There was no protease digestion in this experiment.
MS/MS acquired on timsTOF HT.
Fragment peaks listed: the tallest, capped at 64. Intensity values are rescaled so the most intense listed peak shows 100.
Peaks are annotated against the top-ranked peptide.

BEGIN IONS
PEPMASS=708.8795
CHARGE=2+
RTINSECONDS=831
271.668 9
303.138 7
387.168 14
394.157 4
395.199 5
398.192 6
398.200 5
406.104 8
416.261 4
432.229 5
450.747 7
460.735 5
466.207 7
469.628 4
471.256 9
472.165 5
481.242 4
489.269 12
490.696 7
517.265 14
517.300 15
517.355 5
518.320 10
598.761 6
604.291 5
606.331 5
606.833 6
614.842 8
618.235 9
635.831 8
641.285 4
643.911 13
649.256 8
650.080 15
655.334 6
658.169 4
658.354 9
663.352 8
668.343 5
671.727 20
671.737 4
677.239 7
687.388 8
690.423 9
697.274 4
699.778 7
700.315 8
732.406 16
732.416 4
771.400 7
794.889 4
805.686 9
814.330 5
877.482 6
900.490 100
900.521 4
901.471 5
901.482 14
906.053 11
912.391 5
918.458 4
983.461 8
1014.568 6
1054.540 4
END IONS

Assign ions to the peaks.
y3 = 416.261, y8++ = 450.747, a5 = 489.269, b5 = 517.265, y4 = 517.300, y11-NH3++ = 606.331, y11-NH3++ 13C = 606.833, y11++ = 614.842, b12++ = 635.831, y12++ = 658.354, y6 = 732.406, y8 = 900.490, b10-H2O = 983.461

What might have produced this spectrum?
TSQSLPASQTRLQ
ID confidence: 99%

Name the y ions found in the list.
y3, y4, y6, y8, y11 and y12.

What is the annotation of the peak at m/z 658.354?
m/z: 658.354 | Ion: y12++ | Description: the last 12 residues (SQSLPASQTRLQ), charge 2+

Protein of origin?
Murinoglobulin-1 (Mug1, P28665), residues 566 to 578.